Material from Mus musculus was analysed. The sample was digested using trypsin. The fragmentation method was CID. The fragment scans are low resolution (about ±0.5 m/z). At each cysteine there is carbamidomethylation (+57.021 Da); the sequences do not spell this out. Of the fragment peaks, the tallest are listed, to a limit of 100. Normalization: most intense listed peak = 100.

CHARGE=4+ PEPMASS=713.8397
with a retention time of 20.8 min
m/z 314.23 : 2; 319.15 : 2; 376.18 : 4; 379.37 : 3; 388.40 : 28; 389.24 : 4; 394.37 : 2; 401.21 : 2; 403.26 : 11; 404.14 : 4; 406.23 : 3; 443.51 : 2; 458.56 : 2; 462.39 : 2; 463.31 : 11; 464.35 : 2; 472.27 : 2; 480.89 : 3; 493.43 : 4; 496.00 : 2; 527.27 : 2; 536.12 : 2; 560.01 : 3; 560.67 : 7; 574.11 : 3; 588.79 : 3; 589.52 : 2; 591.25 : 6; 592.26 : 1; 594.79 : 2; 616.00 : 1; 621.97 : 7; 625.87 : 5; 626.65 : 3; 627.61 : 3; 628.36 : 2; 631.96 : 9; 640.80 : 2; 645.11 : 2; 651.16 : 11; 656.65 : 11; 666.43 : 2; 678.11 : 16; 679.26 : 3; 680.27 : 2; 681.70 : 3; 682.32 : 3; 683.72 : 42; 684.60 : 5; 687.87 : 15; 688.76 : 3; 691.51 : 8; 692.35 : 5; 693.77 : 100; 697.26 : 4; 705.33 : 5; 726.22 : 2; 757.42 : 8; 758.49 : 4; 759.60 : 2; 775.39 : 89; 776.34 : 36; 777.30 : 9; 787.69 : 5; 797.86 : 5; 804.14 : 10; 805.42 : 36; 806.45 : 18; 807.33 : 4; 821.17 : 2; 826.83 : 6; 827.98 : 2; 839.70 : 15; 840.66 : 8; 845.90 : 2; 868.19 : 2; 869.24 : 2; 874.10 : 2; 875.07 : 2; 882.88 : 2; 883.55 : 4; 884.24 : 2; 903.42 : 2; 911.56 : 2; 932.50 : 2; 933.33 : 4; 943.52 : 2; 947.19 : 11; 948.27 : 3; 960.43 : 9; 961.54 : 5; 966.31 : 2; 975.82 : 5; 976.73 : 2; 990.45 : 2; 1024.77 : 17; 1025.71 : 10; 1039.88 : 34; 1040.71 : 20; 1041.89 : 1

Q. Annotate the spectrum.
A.
y3 +SGR 319.15
y4 +G 376.18
y5 +S 463.31
y6 +Q 591.25
y7 +S 678.11
y8 +P 775.39
y8++ 388.40
y9 +Q 903.42
y10 +G 960.43
y14++ 687.87
y24+++ 805.42
b15++ 804.14
b16++ +A 839.70
b18++ +SQ 947.19
b18+++ 631.96
b20++ +GQ 1039.88
b20+++ 693.77
y8-H2O 757.42
y5 13C 464.35
y6 13C 592.26
y7 13C 679.26
y8-H2O 13C 758.49
y8 13C 776.34
y10 13C 961.54

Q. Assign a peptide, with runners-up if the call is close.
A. GRPQGPSQDSSRQPQASQGQPSQSGSGR - confident

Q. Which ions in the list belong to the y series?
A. y3, y4, y5, y6, y7, y8, y9, y10, y14 and y24.